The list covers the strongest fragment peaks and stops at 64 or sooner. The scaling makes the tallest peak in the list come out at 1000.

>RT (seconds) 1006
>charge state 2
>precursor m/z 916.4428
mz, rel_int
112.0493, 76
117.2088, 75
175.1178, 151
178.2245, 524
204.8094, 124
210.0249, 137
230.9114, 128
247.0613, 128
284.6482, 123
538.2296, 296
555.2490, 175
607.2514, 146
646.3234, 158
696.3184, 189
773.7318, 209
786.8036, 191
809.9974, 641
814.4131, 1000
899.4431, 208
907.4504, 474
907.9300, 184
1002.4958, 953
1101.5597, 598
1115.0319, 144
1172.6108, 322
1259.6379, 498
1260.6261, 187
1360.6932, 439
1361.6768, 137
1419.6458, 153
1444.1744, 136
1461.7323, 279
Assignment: QNQTTSAVSTPASSETSK(+8.01) (confidence 90%)
Matched intensity: 56% | Bonds covered: 8 of 17 | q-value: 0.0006 | Source protein: E3 SUMO-protein ligase RanBP2 (RANBP2, P49792) | Organism: Homo sapiens | Order not shown by the fragments: Q1-Q3, S9-T10, P11-A12, S13-K18
Annotation:
- 646.3234: y6
- 814.4131: y8
- 899.4431: b9-H2O
- 907.4504: precursor-H2O^2
- 907.9300: precursor-NH3^2
- 1002.4958: y10
- 1101.5597: y11
- 1172.6108: y12
- 1259.6379: y13
- 1360.6932: y14
- 1461.7323: y15

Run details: The sample comes from Homo sapiens. The sample: strain: PC-3; material: cells; extract: streptavidin pull-down of APEX-biotinylated proteins; silac mix: light empty-vector APEX control and heavy APEX-G3BP1. Proteolytic enzyme: trypsin. Instrument: Orbitrap Fusion Lumos, HCD.